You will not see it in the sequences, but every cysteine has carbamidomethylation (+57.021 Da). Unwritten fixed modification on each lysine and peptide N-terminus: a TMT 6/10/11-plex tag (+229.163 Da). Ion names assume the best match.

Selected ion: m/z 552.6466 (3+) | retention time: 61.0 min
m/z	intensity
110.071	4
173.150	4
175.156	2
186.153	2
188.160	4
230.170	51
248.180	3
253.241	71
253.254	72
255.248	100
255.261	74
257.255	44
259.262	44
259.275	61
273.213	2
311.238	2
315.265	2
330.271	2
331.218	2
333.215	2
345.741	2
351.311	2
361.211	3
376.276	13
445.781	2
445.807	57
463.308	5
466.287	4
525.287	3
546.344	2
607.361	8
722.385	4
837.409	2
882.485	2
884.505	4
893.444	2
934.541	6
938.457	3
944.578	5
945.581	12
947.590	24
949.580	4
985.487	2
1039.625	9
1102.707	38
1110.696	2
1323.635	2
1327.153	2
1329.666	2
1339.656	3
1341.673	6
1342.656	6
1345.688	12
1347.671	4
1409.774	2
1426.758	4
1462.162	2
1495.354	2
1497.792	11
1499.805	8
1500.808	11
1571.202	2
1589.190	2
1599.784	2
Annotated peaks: 230.170 [intact tag], 333.215 [a1], 361.211 [b1], 376.276 [y1], 463.308 [y2], 525.287 [b5 2+], 607.361 [y4], 722.385 [y5], 837.409 [y6], 934.541 [b4], 938.457 [y7]
Possible peptides:
- MKTDDSGSK [0.90]
Formula: C61[13C]12H125N14[15N]3O23S; Calculated mass: 1654.9169 Da; Precursor mass error: +0.7 ppm; Intensity explained: 12%; Protein match: Large subunit ribosomal protein L1 (MGAL_10B008588, A0A8B6DPS0); Protein positions: 44-52

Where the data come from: In terms of species, the sample is from Mytilus galloprovincialis. Sample conditions: material: oocytes; multiplexed conditions: seawater control, DMSO 1.5 M, ethylene glycol 1.5 M, each cryoprotectant with flash freezing or monitored slow freezing; fraction: 5. Peptides were produced with trypsin as the protease. The spectra were recorded on LTQ Orbitrap Elite.